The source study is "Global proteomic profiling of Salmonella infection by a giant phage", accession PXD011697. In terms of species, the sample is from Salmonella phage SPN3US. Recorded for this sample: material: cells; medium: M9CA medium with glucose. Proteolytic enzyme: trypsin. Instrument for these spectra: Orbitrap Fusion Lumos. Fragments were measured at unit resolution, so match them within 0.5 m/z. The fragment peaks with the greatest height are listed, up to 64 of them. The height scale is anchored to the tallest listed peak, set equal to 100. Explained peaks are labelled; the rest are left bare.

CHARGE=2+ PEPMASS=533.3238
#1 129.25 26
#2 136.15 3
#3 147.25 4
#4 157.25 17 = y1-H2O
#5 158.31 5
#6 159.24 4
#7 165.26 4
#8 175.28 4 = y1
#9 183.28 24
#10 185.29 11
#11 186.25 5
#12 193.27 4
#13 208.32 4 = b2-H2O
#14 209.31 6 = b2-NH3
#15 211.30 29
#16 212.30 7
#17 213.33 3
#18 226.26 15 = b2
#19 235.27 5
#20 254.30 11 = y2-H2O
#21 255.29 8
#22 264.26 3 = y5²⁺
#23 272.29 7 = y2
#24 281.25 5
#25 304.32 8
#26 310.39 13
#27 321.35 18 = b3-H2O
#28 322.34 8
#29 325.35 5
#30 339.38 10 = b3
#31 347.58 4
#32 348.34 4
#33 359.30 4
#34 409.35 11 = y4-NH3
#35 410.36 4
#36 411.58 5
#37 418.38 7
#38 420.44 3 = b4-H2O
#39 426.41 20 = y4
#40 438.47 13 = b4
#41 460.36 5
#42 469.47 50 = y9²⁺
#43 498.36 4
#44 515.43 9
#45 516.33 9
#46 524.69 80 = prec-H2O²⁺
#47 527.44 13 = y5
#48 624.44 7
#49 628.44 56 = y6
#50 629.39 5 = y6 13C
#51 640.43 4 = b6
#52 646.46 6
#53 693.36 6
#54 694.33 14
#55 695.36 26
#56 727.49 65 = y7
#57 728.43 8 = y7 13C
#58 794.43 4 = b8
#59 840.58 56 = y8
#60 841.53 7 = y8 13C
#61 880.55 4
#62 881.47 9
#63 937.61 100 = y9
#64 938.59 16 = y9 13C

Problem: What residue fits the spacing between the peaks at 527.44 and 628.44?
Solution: The gap is 101.00, which matches threonine (T), residue mass 101.05.

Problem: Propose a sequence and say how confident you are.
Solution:
  KPLVTTPGPR (99%)

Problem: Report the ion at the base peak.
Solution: m/z 937.61 is y9: the last 9 residues (PLVTTPGPR), charge 1+.